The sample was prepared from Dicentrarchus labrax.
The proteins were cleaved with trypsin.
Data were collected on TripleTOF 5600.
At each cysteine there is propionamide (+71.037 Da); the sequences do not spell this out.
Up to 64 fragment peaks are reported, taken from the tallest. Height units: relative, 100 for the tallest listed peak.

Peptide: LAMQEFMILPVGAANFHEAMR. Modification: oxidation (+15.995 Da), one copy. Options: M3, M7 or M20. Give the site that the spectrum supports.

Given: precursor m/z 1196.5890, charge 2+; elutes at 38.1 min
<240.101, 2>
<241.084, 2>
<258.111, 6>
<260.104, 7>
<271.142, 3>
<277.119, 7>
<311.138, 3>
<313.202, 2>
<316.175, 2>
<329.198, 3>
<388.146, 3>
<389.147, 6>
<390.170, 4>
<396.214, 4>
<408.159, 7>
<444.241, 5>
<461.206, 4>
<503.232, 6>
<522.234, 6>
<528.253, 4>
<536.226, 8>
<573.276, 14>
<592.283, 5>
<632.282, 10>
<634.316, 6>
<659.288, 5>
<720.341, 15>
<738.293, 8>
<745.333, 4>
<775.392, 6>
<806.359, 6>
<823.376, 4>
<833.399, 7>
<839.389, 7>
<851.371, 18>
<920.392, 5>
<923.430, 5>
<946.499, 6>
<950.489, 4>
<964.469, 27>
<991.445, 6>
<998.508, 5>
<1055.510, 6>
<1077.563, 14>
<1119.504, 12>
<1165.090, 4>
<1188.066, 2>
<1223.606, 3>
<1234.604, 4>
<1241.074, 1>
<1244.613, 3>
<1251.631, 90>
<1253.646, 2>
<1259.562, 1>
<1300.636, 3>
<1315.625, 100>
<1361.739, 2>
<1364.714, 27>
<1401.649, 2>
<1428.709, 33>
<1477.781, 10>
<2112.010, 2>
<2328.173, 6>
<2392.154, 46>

The modified residue is M20: LAMQEFMILPVGAANFHEAM[Oxidation]R. Modification at M20 explains b8 at 964.469, y12 at 1315.625 and y13 at 1428.709; modification at M7 does not. The ion evidence from b8 at 964.469, y12 at 1315.625 and y13 at 1428.709 matches a modified M20 and not a modification on M3.

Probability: 99%
What each peak is: int. QE-H2O = 240.101 | int. QE = 258.111 | int. EF = 277.119 | b3 = 316.175 | int. MQE = 389.147 | int. EFM = 408.159 | y4 = 522.234 | b5 = 573.276 | y5 = 659.288 | b6 = 720.341 | y6 = 806.359 | b7 = 851.371 | y7 = 920.392 | b8 = 964.469 | y8 = 991.445 | y10-CH4SO = 1055.510 | b9 = 1077.563 | y10 = 1119.504 | precursor-NH3 2+ = 1188.066 | y12-CH4SO = 1251.631 | y12 = 1315.625 | y13-CH4SO = 1364.714 | y13 = 1428.709 | precursor = 2392.154